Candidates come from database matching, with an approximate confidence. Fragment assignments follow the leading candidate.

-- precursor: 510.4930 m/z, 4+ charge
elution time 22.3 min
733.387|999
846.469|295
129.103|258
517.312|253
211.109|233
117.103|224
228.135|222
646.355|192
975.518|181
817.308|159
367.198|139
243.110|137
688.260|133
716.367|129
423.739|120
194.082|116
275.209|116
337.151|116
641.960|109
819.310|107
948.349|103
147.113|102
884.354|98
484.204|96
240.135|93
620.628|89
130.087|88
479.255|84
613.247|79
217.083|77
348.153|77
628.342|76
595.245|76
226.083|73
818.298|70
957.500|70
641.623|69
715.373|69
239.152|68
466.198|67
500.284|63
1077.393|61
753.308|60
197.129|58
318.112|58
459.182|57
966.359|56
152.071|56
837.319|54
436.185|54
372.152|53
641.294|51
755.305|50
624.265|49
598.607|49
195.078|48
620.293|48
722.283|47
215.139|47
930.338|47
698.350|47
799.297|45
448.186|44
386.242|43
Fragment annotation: 129.103 is y(1)-H2O | 130.087 is y(1)-NH3 | 147.113 is y(1) | 211.109 is b(2)-NH3 | 217.083 is int. SE | 228.135 is b(2) | 243.110 is int. NQ | 275.209 is y(2) | 318.112 is int. GME | 367.198 is y(6)(2+) | 372.152 is int. ENQ | 386.242 is y(3)-NH3 | 423.739 is y(7)(2+) | 459.182 is int. SENQ | 479.255 is y(8)-H2O(2+) | 500.284 is y(4)-NH3 | 517.312 is y(4) | 628.342 is y(5)-H2O | 646.355 is y(5) | 715.373 is y(6)-H2O | 716.367 is y(6)-NH3 | 733.387 is y(6) | 753.308 is b(13)-NH3(2+) | 846.469 is y(7) | 957.500 is y(8)-H2O | 975.518 is y(8)
Suggested sequence: VQEDKEM[+15.9949]GMEISENQKK (60%); or VQEDKEMGM[+15.9949]EISENQKK (35%)
Localization is not certain.
From protein: Spermatogenesis-associated protein 13 (SPATA13, Q96N96); Protein positions: 563-579; Protein's organism: Homo sapiens; Neutral mass: 2037.943 Da

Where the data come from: The biological material was derived from Homo sapiens. The protease here was trypsin. How were the ions fragmented? By HCD.